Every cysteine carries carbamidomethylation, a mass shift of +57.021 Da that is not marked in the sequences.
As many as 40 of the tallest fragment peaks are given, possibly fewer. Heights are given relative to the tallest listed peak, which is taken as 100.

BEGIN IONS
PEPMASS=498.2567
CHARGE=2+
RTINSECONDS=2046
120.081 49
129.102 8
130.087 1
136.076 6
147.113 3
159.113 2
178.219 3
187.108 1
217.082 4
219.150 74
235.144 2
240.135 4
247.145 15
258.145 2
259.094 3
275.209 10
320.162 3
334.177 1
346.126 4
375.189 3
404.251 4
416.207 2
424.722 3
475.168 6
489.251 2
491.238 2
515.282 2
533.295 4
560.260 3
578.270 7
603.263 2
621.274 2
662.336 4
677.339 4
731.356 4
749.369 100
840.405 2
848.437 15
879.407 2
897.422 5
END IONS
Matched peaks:
mz,ion
147.113,y1
275.209,y2
404.251,y3
533.295,y4
662.336,y5
749.369,y6
375.189,y6 2+
848.437,y7
424.722,y7 2+
247.145,b2
334.177,b3
129.102,y1-H2O
130.087,y1-NH3
515.282,y4-H2O
258.145,y4-H2O 2+
731.356,y6-H2O
416.207,y7-NH3 2+
219.150,a2
489.251,precursor-H2O 2+
159.113,int VS-CO
187.108,int VS
217.082,int SE
259.094,int EE
346.126,int SEE
475.168,int SEEE
120.081,immonium F
Call: FVSEEEKK, 0.99
Mods: none
Formula: C44H70N10O16
Theoretical neutral mass: 994.4971 Da
Precursor mass error: +1.7 ppm
Explained intensity: 87%
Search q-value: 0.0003

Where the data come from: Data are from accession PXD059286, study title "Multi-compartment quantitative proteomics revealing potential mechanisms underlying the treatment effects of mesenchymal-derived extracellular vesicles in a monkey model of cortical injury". Organism: Macaca mulatta. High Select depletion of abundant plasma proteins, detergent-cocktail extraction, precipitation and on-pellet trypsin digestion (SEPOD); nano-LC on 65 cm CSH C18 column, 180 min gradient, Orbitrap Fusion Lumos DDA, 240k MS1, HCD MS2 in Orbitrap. Conditions of this sample: material: depleted plasma; health: cortical injury of primary motor cortex; time: 14 days after injury (before second infusion). Proteins were proteolysed with trypsin. Instrument = Orbitrap Fusion Lumos; fragmentation = HCD.